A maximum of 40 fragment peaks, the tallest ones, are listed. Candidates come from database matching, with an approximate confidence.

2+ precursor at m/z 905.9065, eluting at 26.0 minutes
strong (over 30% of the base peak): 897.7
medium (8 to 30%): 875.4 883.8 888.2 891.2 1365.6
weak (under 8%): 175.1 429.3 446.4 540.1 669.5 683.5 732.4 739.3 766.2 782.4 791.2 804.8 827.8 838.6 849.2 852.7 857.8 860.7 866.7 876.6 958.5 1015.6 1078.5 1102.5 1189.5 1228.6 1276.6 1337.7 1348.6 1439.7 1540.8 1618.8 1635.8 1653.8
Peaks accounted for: 175.1 y1 +R | 446.4 y4 +PSS | 958.5 y10 | 1015.6 y11 +G | 1102.5 y12 +S | 1189.5 y13 +S | 1276.6 y14 +S | 1439.7 y15 +Y | 1540.8 y16 +T | 1228.6 b13 | 1365.6 b14 +H | 1348.6 b14-NH3 | 1618.8 b17-H2O | 1337.7 a14
Best match: NRTYSSSGSSGGSHPSSR
Assignment confidence: 99%
Lower-ranked matches: n/a
Elemental formula: C70H111N27O30; Cleavages seen: 10 of 17; Measured neutral mass: 1809.798 Da; Residues the ladder does not order: N1-R2, S9-S13, P15-S17

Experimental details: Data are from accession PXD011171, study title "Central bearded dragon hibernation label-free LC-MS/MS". Sample source (organism): Pogona vitticeps. enzyme=trypsin. Instrument: Orbitrap Fusion Lumos. Fragment m/z values are accurate only to about 0.5.